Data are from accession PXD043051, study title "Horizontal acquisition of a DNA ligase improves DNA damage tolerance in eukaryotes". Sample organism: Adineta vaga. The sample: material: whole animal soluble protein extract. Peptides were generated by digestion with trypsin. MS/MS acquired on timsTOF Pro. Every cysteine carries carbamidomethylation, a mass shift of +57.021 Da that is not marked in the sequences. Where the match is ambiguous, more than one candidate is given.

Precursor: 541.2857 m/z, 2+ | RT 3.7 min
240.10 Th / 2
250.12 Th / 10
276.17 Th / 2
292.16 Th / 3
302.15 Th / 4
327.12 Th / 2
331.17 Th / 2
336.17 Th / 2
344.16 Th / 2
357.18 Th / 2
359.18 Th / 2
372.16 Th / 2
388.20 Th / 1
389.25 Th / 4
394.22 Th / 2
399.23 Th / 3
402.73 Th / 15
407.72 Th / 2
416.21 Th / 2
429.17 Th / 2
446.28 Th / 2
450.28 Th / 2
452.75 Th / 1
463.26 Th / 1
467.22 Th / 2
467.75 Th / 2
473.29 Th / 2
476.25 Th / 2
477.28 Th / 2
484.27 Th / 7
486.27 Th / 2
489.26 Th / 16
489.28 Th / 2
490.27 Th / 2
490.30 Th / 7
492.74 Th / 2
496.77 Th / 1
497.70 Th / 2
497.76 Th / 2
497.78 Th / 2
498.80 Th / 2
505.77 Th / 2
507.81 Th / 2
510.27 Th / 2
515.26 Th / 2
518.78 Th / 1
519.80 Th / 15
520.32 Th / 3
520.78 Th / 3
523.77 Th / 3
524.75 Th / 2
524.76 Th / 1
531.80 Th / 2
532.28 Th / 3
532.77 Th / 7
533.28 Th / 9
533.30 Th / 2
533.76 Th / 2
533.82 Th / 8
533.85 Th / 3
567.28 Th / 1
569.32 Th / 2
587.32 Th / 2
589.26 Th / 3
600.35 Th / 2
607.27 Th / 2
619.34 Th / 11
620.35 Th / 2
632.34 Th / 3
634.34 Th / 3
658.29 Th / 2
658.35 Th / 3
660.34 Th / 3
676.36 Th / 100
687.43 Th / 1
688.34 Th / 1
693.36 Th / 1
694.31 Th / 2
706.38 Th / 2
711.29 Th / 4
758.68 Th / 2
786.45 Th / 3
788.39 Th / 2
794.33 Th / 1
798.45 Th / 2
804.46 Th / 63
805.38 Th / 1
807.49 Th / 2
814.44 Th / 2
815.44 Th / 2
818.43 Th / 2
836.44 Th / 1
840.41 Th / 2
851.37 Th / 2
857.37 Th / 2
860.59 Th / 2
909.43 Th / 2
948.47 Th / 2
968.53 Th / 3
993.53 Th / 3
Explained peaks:
* 276.17 = y2 +TR
* 389.25 = y3 +I
* 490.30 = y4 +T
* 619.34 = y5 +E
* 676.36 = y6 +G
* 804.46 = y7 +K
* 402.73 = y7²⁺
* 484.27 = y8²⁺ +Y
* 658.35 = y6-H2O
* 786.45 = y7-H2O
* 394.22 = y7-NH3²⁺
* 388.20 = b3-H2O
* 788.39 = b7-H2O
* 250.12 = a2
* 532.28 = parent-H2O²⁺
* 532.77 = parent-NH3²⁺
* 292.16 = internal-YK
* 416.21 = internal-KGET
ID: NYKGETITR (high)
Modified residues: none
Chemical formula: C46H76N14O16
Calculated mass: 1080.5564 Da
Error: +0.4 ppm
Backbone bonds with an ion: 7 of 8
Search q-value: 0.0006
Precursor neutral mass: 1080.557 Da
Stretches of unproven order: T8-R9